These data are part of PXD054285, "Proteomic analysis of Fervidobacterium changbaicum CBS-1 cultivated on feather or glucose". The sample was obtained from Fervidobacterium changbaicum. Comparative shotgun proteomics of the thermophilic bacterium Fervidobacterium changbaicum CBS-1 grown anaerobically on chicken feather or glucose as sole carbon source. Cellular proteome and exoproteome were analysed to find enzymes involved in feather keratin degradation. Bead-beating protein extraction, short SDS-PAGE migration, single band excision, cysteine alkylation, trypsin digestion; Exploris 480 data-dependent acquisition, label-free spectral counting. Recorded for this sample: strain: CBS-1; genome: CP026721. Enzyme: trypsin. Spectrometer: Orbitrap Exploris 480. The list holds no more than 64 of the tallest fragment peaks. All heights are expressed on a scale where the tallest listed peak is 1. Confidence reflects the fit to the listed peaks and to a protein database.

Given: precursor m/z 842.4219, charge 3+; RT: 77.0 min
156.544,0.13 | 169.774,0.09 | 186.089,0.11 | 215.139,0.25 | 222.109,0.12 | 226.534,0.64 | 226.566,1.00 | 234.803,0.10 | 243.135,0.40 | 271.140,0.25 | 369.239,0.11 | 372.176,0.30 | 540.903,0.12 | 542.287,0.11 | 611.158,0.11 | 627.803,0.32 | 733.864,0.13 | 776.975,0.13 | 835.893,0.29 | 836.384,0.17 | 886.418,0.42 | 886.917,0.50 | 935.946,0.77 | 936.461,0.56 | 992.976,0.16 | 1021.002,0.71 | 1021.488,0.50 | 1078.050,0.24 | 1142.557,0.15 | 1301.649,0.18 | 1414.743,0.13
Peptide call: LEEIGIVTGFPDGTYRGDESITR
Chance of being right: 0.90
Molecular formula: C110H173N29O39
Theoretical neutral mass: 2524.2445 Da
Bond coverage: 8 of 22
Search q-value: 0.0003
Neutral mass: 2524.244 Da
Marked peaks:
156.544,0.13 unassigned | 169.774,0.09 unassigned | 186.089,0.11 unassigned | 215.139,0.25 a2 | 222.109,0.12 unassigned | 226.534,0.64 unassigned | 226.566,1.00 unassigned | 234.803,0.10 unassigned | 243.135,0.40 b2 | 271.140,0.25 unassigned | 369.239,0.11 unassigned | 372.176,0.30 b3 | 540.903,0.12 unassigned | 542.287,0.11 b5 | 611.158,0.11 unassigned | 627.803,0.32 y11++ | 733.864,0.13 unassigned | 776.975,0.13 unassigned | 835.893,0.29 y15++ | 836.384,0.17 unassigned | 886.418,0.42 y16++ | 886.917,0.50 y16++ isotope | 935.946,0.77 y17++ | 936.461,0.56 unassigned | 992.976,0.16 unassigned | 1021.002,0.71 y19++ | 1021.488,0.50 unassigned | 1078.050,0.24 unassigned | 1142.557,0.15 unassigned | 1301.649,0.18 unassigned | 1414.743,0.13 unassigned